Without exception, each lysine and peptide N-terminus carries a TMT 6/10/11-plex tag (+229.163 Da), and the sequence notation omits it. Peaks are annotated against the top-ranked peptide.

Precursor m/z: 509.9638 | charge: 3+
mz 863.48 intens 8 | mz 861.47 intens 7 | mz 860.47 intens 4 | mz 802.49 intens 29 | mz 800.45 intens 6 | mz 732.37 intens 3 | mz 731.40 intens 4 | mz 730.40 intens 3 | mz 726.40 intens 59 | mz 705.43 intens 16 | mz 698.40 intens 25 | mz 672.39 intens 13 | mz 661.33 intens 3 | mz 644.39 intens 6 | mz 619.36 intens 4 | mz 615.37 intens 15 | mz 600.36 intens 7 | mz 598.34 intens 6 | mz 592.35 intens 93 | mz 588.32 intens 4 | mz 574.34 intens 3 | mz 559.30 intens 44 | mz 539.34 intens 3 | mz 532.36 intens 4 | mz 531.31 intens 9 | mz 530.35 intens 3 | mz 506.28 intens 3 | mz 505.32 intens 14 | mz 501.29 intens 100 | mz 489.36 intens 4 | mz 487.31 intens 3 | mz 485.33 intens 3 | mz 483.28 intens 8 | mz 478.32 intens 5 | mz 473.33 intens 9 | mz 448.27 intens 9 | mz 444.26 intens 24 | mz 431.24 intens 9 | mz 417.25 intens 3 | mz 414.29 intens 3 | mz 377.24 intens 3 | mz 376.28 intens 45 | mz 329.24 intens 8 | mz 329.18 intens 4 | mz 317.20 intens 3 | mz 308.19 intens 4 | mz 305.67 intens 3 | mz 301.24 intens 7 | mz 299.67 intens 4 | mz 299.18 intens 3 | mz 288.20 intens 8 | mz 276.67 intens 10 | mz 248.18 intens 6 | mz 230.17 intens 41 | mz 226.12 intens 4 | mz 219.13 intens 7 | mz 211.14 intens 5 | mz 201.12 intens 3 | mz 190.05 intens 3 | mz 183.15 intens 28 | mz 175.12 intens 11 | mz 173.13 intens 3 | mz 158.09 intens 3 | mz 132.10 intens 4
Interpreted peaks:
m/z 501.29: b3
m/z 592.35: y3
m/z 726.40: b5
m/z 376.28: y1
m/z 230.17: cleaved tag
m/z 802.49: y5
m/z 183.15: int PI-CO
m/z 698.40: a5
m/z 444.26: b2
m/z 705.43: y4
m/z 505.32: y2
m/z 483.28: b3-H2O
m/z 329.24: b1
m/z 301.24: a1
m/z 598.34: b4
m/z 211.14: int PI
m/z 226.12: int PQ
m/z 173.13: int IS-CO
m/z 574.34: y3-H2O
m/z 487.31: y2-H2O
m/z 201.12: int IS
Candidate peptides: {"VDGPQPISEK": "high"}
Theoretical neutral mass: 1526.8710 Da; Error: -0.9 ppm; Share of listed intensity explained: 66%; Bonds covered: 9 of 9; Protein match: Phagocyte signaling-impaired protein (psidin, Q9VDQ7); Observed mass: 1526.870 Da

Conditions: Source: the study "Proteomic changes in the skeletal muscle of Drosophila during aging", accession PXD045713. The sample derives from Drosophila melanogaster. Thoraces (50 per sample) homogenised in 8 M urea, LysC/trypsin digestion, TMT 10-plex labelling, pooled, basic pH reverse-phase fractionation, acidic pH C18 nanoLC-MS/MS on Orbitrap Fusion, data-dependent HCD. Recorded for this sample: run type: fraction series; strain: w1118; material: thorax (skeletal muscle), male; mixed conditions: age 1 week and 8 weeks; fraction: 9. Proteolysis: trypsin. Mass spectrometer: Orbitrap Fusion. Fragmentation method: HCD.